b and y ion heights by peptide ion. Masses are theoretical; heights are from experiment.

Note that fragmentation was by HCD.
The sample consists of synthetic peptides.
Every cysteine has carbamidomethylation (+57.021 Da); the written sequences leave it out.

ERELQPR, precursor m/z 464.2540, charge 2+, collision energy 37
175.119, 1000 y_1+
399.733, 370 y_6++
400.230, 363 y_3+
415.194, 156 b_3+
513.314, 285 y_4+
528.278, 104 b_4+
642.357, 306 y_5+
656.336, 377 b_5+
753.389, 121 b_6+

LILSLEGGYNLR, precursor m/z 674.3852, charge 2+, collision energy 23
175.119, 58 y_1+
227.175, 890 b_2+
288.203, 39 y_2+
340.259, 270 b_3+
402.246, 85 y_3+
427.292, 247 b_4+
461.243, 94 y_8++
504.759, 30 y_9++
540.376, 112 b_5+
561.301, 536 y_10++
565.309, 75 y_4+
617.843, 54 y_11++
622.331, 198 y_5+
669.418, 155 b_6+
679.352, 905 y_6+
726.440, 36 b_7+
783.461, 12 b_8+
808.395, 1000 y_7+
921.479, 425 y_8+
946.524, 16 b_9+
1008.511, 879 y_9+
1060.567, 26 b_10+
1121.595, 846 y_10+
1173.651, 15 b_11+
1234.679, 17 y_11+

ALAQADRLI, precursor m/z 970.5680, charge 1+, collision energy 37
185.128, 715 b_2+
245.186, 67 y_2+
256.166, 370 b_3+
401.287, 1000 y_3+
455.261, 178 b_5+
516.314, 76 y_4+
570.288, 65 b_6+
587.351, 92 y_5+
715.410, 56 y_6+
726.389, 538 b_7+
839.473, 115 b_8+

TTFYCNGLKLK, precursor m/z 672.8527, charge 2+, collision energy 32
147.113, 499 y_1+
203.103, 513 b_2+
260.197, 199 y_2+
350.171, 150 b_3+
388.292, 235 y_3+
416.739, 75 y_7++
498.271, 294 y_8++
501.376, 69 y_4+
513.234, 43 b_4+
558.397, 188 y_5+
571.805, 549 y_9++
622.329, 216 y_10++
832.471, 862 y_7+
844.329, 44 b_7+
995.534, 1000 y_8+
1142.603, 745 y_9+
1198.593, 60 b_10+

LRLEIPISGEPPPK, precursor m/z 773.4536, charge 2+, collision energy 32
147.113, 106 y_1+
244.166, 152 y_2+
341.218, 446 y_3+
438.271, 961 y_4+
512.319, 46 b_4+
603.348, 33 b_11++
625.403, 123 b_5+
835.540, 60 b_7+
921.504, 85 y_9+
979.594, 69 b_9+
1108.636, 1000 b_10+
1205.689, 127 b_11+

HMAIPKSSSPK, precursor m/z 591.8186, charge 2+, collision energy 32
147.113, 52 y_1+
244.166, 372 y_2+
269.107, 1000 b_2+
331.198, 72 y_3+
340.144, 359 b_3+
365.708, 20 y_7++
418.230, 28 y_4+
422.250, 13 y_8++
453.228, 464 b_4+
470.239, 12 b_9++
505.262, 93 y_5+
518.766, 12 b_10++
523.289, 85 y_10++
550.281, 17 b_5+
633.357, 28 y_6+
730.409, 978 y_7+
843.493, 198 y_8+
914.531, 929 y_9+
939.472, 107 b_9+
1045.571, 445 y_10+

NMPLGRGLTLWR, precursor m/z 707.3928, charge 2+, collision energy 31
175.119, 1000 y_1+
246.091, 304 b_2+
361.198, 108 y_2+
474.282, 86 y_3+
584.851, 516 y_10++
650.371, 210 y_11++
669.350, 151 b_6+
745.436, 265 y_6+
958.558, 101 y_8+
1053.587, 198 b_10+
1168.695, 85 y_10+
1239.667, 473 b_11+

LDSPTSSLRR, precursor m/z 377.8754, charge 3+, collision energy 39
175.119, 1000 y_1+
229.118, 290 b_2+
309.688, 89 y_5++
360.212, 222 y_6++
408.738, 703 y_7++
452.254, 714 y_8++
509.767, 139 y_9++
618.368, 171 y_5+
719.416, 159 y_6+

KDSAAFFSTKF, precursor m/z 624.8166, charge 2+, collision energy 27
166.086, 179 y_1+
244.129, 363 b_2+
294.181, 564 y_2+
315.168, 56 y_5++
331.161, 90 b_3+
384.190, 67 b_7++
395.229, 190 y_3+
402.198, 129 b_4+
427.706, 18 b_8++
473.235, 279 b_5+
478.230, 27 b_9++
482.261, 343 y_4+
542.277, 183 b_10++
620.304, 478 b_6+
629.329, 357 y_5+
767.372, 484 b_7+
776.398, 313 y_6+
847.435, 301 y_7+
854.404, 429 b_8+
918.472, 140 y_8+
955.452, 1000 b_9+
1005.504, 567 y_9+
1083.547, 129 b_10+
1120.531, 832 y_10+